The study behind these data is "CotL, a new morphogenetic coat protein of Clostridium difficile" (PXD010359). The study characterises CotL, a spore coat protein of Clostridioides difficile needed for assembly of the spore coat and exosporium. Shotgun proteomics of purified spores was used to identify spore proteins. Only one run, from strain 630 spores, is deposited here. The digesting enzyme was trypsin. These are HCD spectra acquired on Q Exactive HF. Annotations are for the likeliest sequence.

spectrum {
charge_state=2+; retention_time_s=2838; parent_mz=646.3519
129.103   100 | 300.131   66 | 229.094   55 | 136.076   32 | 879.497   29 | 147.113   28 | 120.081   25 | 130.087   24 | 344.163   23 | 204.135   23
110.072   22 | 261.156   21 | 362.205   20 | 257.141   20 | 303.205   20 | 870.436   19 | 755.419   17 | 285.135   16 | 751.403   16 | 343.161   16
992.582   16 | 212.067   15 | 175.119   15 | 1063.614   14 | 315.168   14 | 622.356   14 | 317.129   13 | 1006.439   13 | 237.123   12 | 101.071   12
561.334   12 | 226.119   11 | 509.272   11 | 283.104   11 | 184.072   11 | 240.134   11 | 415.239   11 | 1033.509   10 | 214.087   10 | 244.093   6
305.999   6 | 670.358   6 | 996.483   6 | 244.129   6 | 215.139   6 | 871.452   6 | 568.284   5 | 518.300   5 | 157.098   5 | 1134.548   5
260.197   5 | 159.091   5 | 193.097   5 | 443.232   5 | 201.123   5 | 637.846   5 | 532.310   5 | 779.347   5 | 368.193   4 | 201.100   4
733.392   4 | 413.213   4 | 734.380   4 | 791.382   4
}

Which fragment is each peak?
y(1)-H2O	129.103
b(3)	300.131
b(2)	229.094
y(7)	879.497
y(1)	147.113
F immonium	120.081
y(1)-NH3	130.087
y(2)	261.156
y(3)	362.205
y(6)	751.403
y(8)	992.582
b(2)-NH3	212.067
y(9)	1063.614
y(5)	622.356
y(4)	509.272
b(3)-NH3	283.104
b(6)	670.358
y(2)-NH3	244.129
internal-KELF	518.300
precursor-NH3++	637.846
y(9)++	532.310
a(2)	201.100
y(6)-H2O	733.392
b(4)	413.213
y(6)-NH3	734.380

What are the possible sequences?
NNAIKELFTNK
ID confidence: 99%
Other candidates: -

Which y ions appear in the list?
y1, y2, y3, y4, y5, y6, y7, y8 and y9.

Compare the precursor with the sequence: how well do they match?
Expected m/z 646.3539; deviation -3.1 ppm.

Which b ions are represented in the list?
b2, b3, b4 and b6.

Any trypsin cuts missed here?
The chain stayed uncut after K5, which makes 1.